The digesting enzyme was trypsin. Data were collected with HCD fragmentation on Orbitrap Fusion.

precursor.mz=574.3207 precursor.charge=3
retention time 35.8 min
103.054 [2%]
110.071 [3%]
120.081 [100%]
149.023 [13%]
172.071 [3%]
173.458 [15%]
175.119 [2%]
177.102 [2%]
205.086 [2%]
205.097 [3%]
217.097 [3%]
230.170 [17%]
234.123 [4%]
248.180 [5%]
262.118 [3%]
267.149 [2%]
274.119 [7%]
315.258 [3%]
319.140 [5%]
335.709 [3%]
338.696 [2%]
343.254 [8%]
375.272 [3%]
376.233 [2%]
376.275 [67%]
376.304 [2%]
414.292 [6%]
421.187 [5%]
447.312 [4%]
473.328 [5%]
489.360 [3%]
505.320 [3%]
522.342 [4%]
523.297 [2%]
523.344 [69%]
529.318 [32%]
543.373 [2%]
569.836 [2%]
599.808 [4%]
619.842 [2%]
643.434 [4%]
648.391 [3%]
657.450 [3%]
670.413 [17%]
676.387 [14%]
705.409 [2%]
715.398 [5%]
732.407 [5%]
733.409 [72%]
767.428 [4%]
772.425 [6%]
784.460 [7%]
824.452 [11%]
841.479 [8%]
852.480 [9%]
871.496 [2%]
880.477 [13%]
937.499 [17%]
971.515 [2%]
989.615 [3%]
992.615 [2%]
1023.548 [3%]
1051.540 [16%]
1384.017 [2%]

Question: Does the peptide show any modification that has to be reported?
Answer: Yes, specifically a TMT 6/10/11-plex tag on the N-terminus and a TMT 6/10/11-plex tag on K11.

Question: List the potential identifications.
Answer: [TMT6plex]-IADFGFGNFFK[TMT6plex]
How sure: very strong, 99%

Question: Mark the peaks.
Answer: 376.275 -> y1; 523.344 -> y2; 670.413 -> y3; 335.709 -> y3++; 784.460 -> y4; 841.479 -> y5; 343.254 -> b1; 414.292 -> b2; 529.318 -> b3; 676.387 -> b4; 733.409 -> b5; 880.477 -> b6; 937.499 -> b7; 1051.540 -> b8; 767.428 -> y4-NH3; 824.452 -> y5-NH3; 971.515 -> y6-NH3; 715.398 -> b5-H2O; 315.258 -> a1; 648.391 -> a4; 705.409 -> a5; 852.480 -> a6; 1023.548 -> a8; 172.071 -> int(GN); 177.102 -> int(FG-CO); 205.097 -> int(FG); 234.123 -> int(NF-CO); 262.118 -> int(NF); 319.140 -> int(FGN); 120.081 -> imm F; 230.170 -> intact tag

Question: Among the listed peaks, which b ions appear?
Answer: b1, b2, b3, b4, b5, b6, b7 and b8.

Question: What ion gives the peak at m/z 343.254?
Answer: The signal at m/z 343.254 corresponds to b1, namely the first residue (I), charge 1+.

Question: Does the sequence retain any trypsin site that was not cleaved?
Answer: No.